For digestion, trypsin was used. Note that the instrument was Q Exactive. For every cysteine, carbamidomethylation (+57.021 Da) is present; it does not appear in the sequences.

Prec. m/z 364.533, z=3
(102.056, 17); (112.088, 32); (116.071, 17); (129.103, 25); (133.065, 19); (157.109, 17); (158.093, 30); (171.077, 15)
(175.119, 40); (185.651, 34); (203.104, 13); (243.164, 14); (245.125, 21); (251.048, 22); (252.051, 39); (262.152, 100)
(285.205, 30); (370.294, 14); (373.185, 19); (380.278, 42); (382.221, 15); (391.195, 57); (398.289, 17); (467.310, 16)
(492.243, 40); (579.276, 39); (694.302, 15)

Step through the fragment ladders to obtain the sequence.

With a charge of 3+, the precursor at m/z 364.533 amounts to 1090.577 Da as a neutral molecule.

The y ladder begins at 19.018 (water plus a proton) and is read from the C-terminus:
y1 175.119: +156.101 = R
y2 262.152: +87.033 = S
y3 391.195: +129.043 = E
y4 492.243: +101.048 = T
y5 579.276: +87.033 = S
y6 694.302: +115.026 = D
From the final y ion to the whole peptide (MH+): 397.28 = a stretch that the mass alone does not identify

Starting from a proton (1.007), the b series reads from the N-terminus:
b2 285.205: +284.198 = a gap (could be K + R, in either order)
b3 398.289: +113.084 = L/I

So far the sequence reads <gap 284.198>LDSTESR, with masses in place of the unread parts. L = Leu or Ile.

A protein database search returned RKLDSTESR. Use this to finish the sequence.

RK accounts for the 284.198 gap (calc. 284.196).
Calculated mass 1090.573 Da; observed 1090.577 Da.

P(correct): 0.99
Marked peaks: 175.119 is y1 +R; 262.152 is y2 +S; 391.195 is y3 +E; 492.243 is y4 +T; 579.276 is y5 +S; 694.302 is y6 +D; 285.205 is b2 +RK; 398.289 is b3 +L; 157.109 is y1-H2O; 158.093 is y1-NH3; 245.125 is y2-NH3; 373.185 is y3-H2O; 380.278 is b3-H2O; 370.294 is a3; 102.056 is immonium E; 112.088 is immonium R-NH3